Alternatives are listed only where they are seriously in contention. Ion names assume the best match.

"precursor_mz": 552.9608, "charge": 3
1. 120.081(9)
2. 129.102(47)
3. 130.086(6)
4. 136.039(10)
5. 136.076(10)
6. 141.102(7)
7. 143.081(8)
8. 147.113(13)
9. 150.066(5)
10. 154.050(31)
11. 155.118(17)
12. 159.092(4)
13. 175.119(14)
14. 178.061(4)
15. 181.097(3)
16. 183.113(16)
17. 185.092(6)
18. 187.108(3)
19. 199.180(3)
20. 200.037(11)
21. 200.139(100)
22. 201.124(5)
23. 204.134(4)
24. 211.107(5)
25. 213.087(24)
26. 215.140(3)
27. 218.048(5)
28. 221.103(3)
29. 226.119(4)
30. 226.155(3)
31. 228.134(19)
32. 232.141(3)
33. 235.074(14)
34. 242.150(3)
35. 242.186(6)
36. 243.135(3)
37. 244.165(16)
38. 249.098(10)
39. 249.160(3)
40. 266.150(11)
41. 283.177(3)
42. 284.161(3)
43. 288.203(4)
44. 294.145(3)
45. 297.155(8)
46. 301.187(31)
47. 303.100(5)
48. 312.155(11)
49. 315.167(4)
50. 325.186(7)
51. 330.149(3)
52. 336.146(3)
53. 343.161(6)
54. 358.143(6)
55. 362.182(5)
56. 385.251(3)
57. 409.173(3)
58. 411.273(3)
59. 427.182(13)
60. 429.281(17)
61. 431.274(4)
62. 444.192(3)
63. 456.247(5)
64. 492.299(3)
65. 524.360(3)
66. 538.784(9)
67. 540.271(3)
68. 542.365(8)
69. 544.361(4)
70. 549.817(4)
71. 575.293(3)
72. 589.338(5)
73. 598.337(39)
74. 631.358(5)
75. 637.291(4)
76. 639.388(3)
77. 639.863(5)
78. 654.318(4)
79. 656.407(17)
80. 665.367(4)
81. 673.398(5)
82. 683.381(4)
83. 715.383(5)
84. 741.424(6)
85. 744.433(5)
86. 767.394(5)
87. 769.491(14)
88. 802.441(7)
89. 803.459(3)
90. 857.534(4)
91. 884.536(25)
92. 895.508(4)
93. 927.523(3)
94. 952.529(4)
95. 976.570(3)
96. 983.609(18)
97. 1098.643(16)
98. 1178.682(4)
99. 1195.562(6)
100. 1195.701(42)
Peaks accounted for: 147.113 -> y1 +K, 244.165 -> y2 +P, 301.187 -> y3 +G, 429.281 -> y4 +K, 542.365 -> y5 +L, 656.407 -> y6 +N, 769.491 -> y7 +L, 385.251 -> y7++, 492.299 -> y9++ +VD, 598.337 -> y11++ +PD, 228.134 -> b2 +NI, 315.167 -> b3 +S, 129.102 -> y1-H2O, 130.086 -> y1-NH3, 226.155 -> y2-H2O, 283.177 -> y3-H2O, 284.161 -> y3-NH3, 411.273 -> y4-H2O, 211.107 -> b2-NH3, 297.155 -> b3-H2O, 444.192 -> b4-H2O, 200.139 -> a2, 312.155 -> int PDV, 343.161 -> int DLN, 427.182 -> int PDVD, 456.247 -> int DLNL
Peptide call: NISM(+15.99)PDVDLNLKGPK (confident)
PTMs: oxidation on M4 | Chemical formula: C71H121N19O24S | Theoretical neutral mass: 1655.8553 Da | Mass error: +3.2 ppm | Cleavages seen: 11 of 14 | Order not shown by the fragments: N1-I2, P5-D6, V7-D8

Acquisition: The analysed material came from Homo sapiens. Recorded for this sample: clinical group: histologically normal; time: fetal; material: gut; extract: basic reversed-phase peptide fractionation; method: basic reversed-phase fractionation, LTQ Orbitrap Elite; fraction: 22. The peptide ions were fragmented by HCD.